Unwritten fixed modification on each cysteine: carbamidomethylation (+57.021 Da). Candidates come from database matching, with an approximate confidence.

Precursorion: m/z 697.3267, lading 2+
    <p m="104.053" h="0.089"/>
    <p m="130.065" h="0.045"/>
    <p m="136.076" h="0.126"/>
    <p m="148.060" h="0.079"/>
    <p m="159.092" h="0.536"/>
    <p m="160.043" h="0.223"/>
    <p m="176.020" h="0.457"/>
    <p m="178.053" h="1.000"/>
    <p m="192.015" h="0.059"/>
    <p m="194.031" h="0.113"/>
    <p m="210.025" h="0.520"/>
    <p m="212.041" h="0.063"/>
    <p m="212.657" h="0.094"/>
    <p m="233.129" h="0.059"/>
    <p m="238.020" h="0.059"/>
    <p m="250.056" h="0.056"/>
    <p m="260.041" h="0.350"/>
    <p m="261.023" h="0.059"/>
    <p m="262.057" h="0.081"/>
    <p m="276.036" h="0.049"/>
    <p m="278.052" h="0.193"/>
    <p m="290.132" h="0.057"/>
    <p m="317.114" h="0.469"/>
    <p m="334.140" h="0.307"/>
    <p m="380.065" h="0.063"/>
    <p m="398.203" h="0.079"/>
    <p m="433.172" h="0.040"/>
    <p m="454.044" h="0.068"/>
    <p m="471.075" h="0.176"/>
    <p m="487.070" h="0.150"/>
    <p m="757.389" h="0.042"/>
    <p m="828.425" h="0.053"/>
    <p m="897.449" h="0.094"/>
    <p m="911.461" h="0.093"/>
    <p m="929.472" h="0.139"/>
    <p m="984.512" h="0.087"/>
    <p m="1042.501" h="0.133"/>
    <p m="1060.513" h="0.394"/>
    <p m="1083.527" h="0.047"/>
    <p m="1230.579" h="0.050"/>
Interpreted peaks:
104.053,immonium M
136.076,immonium Y
148.060,y1
159.092,immonium W
233.129,a2
334.140,y2
398.203,int. PGDK
433.172,b4
757.389,b7
828.425,b8
911.461,b9-H2O
929.472,b9
1042.501,b10-H2O
1060.513,b10
1230.579,y11
Likeliest peptide: YPGDKPVATMWE (very high, 99%)
Chemical formula: C64H92N14O19S | Intensity explained: 32% | Bond coverage: 7 of 11 | Taxon: Staphylococcus aureus | Precursor neutral mass: 1392.639 Da | Cleavage: one end was not made by the enzyme | Order not fixed by the main ion series: P2-D4, K5-V7

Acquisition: In terms of species, the sample is from Homo sapiens. Proteolysis: Glu-C. Instrument used: Q Exactive. Note that fragments of known charge are reported as if singly charged.